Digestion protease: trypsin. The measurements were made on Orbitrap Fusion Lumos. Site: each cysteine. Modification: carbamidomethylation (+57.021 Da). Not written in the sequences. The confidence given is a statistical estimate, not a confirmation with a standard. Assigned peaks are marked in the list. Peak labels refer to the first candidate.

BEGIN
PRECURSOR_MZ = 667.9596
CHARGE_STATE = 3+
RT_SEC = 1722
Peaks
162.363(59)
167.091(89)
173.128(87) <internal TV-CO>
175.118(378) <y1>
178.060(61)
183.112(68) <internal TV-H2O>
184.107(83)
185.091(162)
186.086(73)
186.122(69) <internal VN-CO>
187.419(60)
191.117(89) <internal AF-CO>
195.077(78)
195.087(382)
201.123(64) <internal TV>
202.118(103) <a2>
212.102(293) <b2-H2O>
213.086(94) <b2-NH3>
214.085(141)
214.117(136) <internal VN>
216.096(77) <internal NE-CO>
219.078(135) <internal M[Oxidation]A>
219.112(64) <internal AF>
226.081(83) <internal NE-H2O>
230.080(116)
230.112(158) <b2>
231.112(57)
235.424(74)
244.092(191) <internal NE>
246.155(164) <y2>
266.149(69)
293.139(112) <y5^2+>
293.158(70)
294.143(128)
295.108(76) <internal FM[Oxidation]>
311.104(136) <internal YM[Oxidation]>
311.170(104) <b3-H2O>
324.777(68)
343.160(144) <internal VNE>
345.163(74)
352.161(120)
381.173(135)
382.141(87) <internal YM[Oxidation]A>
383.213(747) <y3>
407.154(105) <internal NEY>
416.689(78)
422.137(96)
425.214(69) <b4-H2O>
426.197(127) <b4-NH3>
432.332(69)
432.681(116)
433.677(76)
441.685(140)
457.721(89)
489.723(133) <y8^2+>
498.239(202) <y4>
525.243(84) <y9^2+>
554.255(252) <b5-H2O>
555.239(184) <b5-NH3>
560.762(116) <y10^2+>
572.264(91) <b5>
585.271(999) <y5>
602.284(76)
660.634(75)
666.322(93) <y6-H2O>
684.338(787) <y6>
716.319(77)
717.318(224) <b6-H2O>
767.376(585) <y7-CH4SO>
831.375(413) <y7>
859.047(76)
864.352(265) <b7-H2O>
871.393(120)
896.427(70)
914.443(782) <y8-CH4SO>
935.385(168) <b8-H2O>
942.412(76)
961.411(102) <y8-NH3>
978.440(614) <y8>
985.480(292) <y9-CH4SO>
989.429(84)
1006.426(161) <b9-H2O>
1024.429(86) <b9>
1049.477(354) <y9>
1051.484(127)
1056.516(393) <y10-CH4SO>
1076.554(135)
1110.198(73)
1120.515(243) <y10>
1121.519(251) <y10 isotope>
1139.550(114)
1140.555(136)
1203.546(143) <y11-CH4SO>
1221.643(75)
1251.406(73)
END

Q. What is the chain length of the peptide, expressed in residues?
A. It has 17 residues.

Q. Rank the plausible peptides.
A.
1) QTVNEYM[Oxidation]AAFM[Oxidation]VSDHAR | almost certain, 99%

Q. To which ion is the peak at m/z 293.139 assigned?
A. At m/z 293.139 the ion is y5^2+, which denotes the last 5 residues (SDHAR), charge 2+.

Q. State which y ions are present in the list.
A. y1, y2, y3, y4, y5, y6, y7, y8, y9 and y10.